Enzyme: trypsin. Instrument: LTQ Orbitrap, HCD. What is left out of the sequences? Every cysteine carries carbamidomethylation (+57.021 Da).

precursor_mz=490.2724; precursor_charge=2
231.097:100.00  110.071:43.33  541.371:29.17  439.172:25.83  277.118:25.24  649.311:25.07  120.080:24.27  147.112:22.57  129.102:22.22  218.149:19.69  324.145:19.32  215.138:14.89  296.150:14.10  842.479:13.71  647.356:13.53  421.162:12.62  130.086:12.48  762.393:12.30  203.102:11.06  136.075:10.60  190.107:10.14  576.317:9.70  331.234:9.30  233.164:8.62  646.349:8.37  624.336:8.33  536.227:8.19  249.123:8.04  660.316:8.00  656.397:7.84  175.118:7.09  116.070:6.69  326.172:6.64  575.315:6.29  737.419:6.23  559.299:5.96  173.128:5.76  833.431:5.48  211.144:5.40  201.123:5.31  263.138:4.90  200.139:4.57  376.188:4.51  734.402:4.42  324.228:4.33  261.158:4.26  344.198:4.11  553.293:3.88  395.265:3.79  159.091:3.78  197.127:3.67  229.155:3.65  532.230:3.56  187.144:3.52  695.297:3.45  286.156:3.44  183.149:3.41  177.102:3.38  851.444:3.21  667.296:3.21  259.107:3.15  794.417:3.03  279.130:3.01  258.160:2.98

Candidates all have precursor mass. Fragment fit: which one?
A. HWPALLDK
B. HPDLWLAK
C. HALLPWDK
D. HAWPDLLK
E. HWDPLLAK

Answer: E
Tally of matched b and y ions: 5 for A, 7 for B, 3 for C, 3 for D and 12 for E.

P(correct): 0.99
Peak identities:
imm. H	110.071
y1-H2O+	129.102
y1-NH3+	130.086
y1+	147.112
imm. W	159.091
int(PL-CO)	183.149
y2-H2O+	200.139
y2-NH3+	201.123
int(PL)	211.144
y2+	218.149
a2+	296.150
b2+	324.145
int(PLL)	324.228
int(DPL)	326.172
y3+	331.234
int(PLLA)	395.265
b3-H2O+	421.162
b3+	439.172
b4+	536.227
y5+	541.371
b5+	649.311
y6+	656.397
a6+	734.402
b6+	762.393
b7+	833.431
y7+	842.479